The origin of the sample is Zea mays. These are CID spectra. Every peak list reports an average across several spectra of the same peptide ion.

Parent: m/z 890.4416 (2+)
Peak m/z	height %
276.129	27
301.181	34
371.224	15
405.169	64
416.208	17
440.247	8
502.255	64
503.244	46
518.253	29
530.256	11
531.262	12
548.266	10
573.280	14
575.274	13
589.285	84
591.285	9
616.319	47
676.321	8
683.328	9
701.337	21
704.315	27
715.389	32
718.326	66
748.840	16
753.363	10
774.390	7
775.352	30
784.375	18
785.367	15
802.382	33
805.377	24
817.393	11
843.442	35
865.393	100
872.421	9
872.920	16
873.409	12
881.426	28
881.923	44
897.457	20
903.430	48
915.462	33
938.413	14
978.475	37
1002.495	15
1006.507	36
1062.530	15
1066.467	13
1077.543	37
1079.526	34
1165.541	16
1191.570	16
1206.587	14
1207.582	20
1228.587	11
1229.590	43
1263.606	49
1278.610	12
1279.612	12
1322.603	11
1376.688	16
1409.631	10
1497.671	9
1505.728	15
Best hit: GLLSSDQTLFESPETR (confident, 99%)
PTMs: none
Calculated mass: 1778.8687 Da
Stretches of unproven order: G1-L2, P13-R16
Explained peaks: 371.22 b4, 440.25 b5-H2O, 502.26 y4, 531.26 y9-H2O 2+, 573.28 b6, 589.29 y5, 683.33 b7-H2O, 701.34 b7, 718.33 y6, 748.84 y13 2+, 774.39 a8, 784.38 b8-H2O, 785.37 b8-H2O isotope, 802.38 b8, 805.38 y14 2+, 865.39 y7, 881.43 precursor-H2O 2+, 881.92 precursor-NH3 2+, 897.46 b9-H2O, 915.46 b9, 978.48 y8, 1062.53 b10, 1079.53 y9, 1191.57 b11, 1207.58 y10, 1278.61 b12, 1279.61 b12 isotope, 1322.60 y11, 1409.63 y12